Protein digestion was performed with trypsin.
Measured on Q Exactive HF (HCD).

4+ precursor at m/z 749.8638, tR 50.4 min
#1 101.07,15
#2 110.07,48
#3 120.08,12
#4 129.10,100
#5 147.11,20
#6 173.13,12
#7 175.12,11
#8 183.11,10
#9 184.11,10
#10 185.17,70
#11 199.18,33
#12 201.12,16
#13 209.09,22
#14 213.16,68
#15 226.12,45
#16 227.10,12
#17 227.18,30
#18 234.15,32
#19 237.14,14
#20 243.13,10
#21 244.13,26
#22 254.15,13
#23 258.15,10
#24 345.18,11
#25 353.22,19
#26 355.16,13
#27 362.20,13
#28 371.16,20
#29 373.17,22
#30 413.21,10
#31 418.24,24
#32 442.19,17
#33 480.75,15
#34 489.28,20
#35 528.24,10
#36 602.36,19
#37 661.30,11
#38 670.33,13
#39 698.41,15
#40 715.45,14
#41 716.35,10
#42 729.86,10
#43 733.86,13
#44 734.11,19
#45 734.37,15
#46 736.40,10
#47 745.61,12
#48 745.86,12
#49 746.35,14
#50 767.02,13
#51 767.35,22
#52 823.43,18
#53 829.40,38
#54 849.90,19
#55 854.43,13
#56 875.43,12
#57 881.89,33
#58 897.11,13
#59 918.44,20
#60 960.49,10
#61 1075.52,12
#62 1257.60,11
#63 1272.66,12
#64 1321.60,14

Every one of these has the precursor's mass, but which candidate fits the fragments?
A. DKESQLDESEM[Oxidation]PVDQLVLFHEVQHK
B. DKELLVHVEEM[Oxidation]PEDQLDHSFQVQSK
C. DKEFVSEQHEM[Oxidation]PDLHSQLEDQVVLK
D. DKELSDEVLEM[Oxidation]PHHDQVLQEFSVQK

Option B, DKELLVHVEEM[Oxidation]PEDQLDHSFQVQSK. Matched b and y ions stand at 6 for A, 18 for B, 5 for C and 5 for D.

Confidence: 99%
Marked peaks: [(101.07, "Q immonium"), (110.07, "H immonium"), (120.08, "F immonium"), (129.10, "y1-H2O"), (147.11, "y1"), (226.12, "b2-H2O"), (227.10, "b2-NH3"), (234.15, "y2"), (244.13, "b2"), (345.18, "a3"), (355.16, "b3-H2O"), (362.20, "y3"), (373.17, "b3"), (418.24, "b7 2+"), (480.75, "y8 2+"), (670.33, "b11 2+"), (698.41, "b6"), (716.35, "y12 2+"), (733.86, "p-CH4SO 4+"), (734.11, "p-CH4SO 4+ M+1"), (734.37, "p-CH4SO 4+ M+2"), (736.40, "y6"), (745.61, "p-NH3 4+"), (745.86, "p-NH3 4+ M+1"), (767.02, "y19 3+"), (767.35, "y19 3+ M+1"), (823.43, "y7"), (829.40, "y14 2+"), (875.43, "y22 3+"), (918.44, "y23 3+"), (960.49, "y8"), (1075.52, "y9")]